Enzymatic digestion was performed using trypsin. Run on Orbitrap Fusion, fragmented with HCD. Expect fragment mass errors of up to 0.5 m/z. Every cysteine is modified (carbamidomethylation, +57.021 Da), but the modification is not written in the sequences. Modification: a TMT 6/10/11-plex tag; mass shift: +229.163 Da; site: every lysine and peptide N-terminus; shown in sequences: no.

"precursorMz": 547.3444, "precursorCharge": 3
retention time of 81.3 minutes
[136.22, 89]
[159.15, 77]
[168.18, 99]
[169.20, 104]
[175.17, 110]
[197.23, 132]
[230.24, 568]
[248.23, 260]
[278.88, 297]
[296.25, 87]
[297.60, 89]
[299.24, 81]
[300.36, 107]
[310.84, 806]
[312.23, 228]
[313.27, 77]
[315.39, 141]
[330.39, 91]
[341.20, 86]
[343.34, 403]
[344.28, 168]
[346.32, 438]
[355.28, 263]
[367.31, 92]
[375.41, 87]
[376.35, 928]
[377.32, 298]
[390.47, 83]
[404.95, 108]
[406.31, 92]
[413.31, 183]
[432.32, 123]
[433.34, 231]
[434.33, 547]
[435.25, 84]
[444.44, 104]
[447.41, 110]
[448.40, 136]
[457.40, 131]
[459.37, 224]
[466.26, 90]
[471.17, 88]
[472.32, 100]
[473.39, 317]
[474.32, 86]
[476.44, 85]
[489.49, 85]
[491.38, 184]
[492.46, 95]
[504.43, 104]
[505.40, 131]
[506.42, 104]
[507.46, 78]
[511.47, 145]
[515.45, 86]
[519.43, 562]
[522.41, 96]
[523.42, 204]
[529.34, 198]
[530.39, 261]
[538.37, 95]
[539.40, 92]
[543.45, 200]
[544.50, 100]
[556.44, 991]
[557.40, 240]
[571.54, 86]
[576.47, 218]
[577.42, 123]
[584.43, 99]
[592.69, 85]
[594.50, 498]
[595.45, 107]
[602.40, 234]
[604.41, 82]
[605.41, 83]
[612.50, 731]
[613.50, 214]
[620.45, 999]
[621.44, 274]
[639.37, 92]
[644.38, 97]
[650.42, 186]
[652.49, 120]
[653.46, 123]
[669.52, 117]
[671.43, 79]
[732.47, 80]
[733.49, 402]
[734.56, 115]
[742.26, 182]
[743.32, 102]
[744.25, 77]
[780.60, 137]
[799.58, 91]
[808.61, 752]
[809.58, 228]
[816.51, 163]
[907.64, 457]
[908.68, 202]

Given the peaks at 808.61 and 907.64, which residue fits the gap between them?
The match is valine (V): gap 99.03, residue mass 99.07.

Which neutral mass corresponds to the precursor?
The expression (m/z − 1.00728) × 3 evaluates to 1639.011 Da.

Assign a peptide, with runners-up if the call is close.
{"IPATPVVIPM[+15.9949]K": "99%"}

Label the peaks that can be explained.
620.45 [y3], 376.35 [y1], 310.84 [y3++], 808.61 [b6], 612.50 [b4], 594.50 [b4-H2O], 907.64 [b7], 346.32 [b5-H2O++], 343.34 [b1], 733.49 [y4], 377.32 [y1 M+1], 621.44 [y3 M+1], 355.28 [b5++], 602.40 [y3-H2O], 809.58 [b6 M+1], 613.50 [b4 M+1], 523.42 [y2], 908.68 [b7 M+1], 505.40 [y2-H2O], 734.56 [y4 M+1], 404.95 [b6++], 595.45 [b4-H2O M+1]

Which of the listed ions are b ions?
b1, b4, b5, b6 and b7.

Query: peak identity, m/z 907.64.
The peak at m/z 907.64 belongs to b7, i.e. the first 7 residues (IPATPVV), charge 1+.

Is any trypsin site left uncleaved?
Count: 0.